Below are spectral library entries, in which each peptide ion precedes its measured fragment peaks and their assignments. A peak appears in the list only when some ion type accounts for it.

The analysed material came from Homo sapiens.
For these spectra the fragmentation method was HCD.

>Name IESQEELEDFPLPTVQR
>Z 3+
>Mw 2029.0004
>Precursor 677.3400
idx	m/z (Th)	INTENSITY [%]	annotation
1	600.347	100	y5
2	810.483	62	y7
3	120.081	45	Imm-F
4	183.149	20	int PL-CO
5	1073.459	19	b9
6	211.145	13	int PL
7	713.433	10	y6
8	716.313	10	b6
9	243.135	9	b2
10	1220.535	8	b10
11	175.119	6	y1
12	698.301	5	b6-H2O
13	503.294	4	y4
14	215.139	3	a2
15	405.747	3	y7^2+
16	402.247	3	y3
17	358.160	3	int LED
18	1202.528	3	b10-H2O
19	829.391	3	b7
How sure: 0.99

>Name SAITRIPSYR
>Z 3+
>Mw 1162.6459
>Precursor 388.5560
idx	m/z (Th)	INTENSITY [%]	annotation
1	503.296	100	y8^2+
2	446.754	54	y7^2+
3	131.082	46	a2
4	522.268	27	y4
5	538.815	16	y9^2+
6	175.119	15	y1
7	159.076	14	b2
8	371.241	10	int ITR
9	635.350	9	y5
10	494.290	8	y8-H2O^2+
11	529.309	5	b5
12	396.230	5	y6^2+
13	136.076	5	Imm-Y
14	875.476	4	y7-NH3
15	505.240	4	y4-NH3
16	158.092	4	y1-NH3
17	437.748	4	y7-H2O^2+
18	261.637	3	y4^2+
19	258.154	3	int TR
How sure: 0.99

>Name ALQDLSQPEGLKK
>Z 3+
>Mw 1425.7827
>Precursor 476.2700
idx	m/z (Th)	INTENSITY [%]	annotation
1	671.409	100	y6
2	157.134	91	a2
3	129.103	42	y1-H2O
4	185.129	26	b2
5	147.113	25	y1
6	886.500	25	y8
7	201.124	21	int LS
8	244.093	21	int QD
9	445.313	19	y4
10	130.087	17	y1-NH3
11	216.098	15	int SQ
12	275.208	13	y2
13	357.178	13	int LQD
14	397.209	13	int PEGL
15	525.304	12	int PEGLK
16	284.125	12	int PEG
17	782.442	11	y7-NH3
18	229.118	9	int DL
19	198.088	8	int SQ-H2O
20	999.581	8	y9
How sure: 0.99